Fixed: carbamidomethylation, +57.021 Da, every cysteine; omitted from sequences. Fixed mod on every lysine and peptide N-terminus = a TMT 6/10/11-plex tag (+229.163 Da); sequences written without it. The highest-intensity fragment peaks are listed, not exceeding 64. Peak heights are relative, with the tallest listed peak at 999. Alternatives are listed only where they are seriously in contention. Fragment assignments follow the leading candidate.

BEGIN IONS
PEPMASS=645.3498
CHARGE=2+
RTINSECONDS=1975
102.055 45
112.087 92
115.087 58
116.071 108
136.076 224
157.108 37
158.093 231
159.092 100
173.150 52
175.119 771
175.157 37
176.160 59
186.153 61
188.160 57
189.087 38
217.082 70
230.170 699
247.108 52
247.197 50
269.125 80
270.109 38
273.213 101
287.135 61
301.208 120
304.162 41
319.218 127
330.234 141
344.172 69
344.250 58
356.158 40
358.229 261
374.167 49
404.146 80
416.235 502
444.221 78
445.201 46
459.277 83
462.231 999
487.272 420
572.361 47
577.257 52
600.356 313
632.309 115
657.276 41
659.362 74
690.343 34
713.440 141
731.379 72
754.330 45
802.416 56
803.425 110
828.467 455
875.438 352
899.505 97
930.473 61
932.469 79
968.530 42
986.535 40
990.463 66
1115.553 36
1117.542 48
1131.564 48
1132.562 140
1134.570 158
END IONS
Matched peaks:
175.119	y1
304.162	y2
462.231	y4
577.257	y5
690.343	y6
803.425	y7
932.469	y8
358.229	b1
487.272	b2
600.356	b3
713.440	b4
828.467	b5
899.505	b6
986.535	b7
157.108	y1-H2O
158.093	y1-NH3
287.135	y2-NH3
374.167	y3-NH3
444.221	y4-H2O
445.201	y4-NH3
968.530	b7-H2O
330.234	a1
459.277	a2
572.361	a3
189.087	int SE-CO
217.082	int SE
102.055	Imm-E
112.087	Imm-R-NH3
230.170	tag ion
Possible identities: {"QELLDASER": "99%"}
Modified residues: only the fixed ones | Molecular formula: C51[13C]4H93N14[15N]O20 | Calculated monoisotopic mass: 1288.6826 Da | Share of listed intensity explained: 62% | Bond coverage: 8 of 8 | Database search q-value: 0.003 | Observed mass: 1288.685 Da

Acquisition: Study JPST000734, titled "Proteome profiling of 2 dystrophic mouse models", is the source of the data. The sample is from Mus musculus. Conditions of this sample: strain: C57BL/6 background; material: tibialis anterior muscle; health: mixed: healthy and Duchenne muscular dystrophy models; multiplexed genotypes: wild type, mdx, mdx52 (3 mice each); fraction: IEF fraction 21. Digest: trypsin. Instrument = Q Exactive; fragmentation = HCD.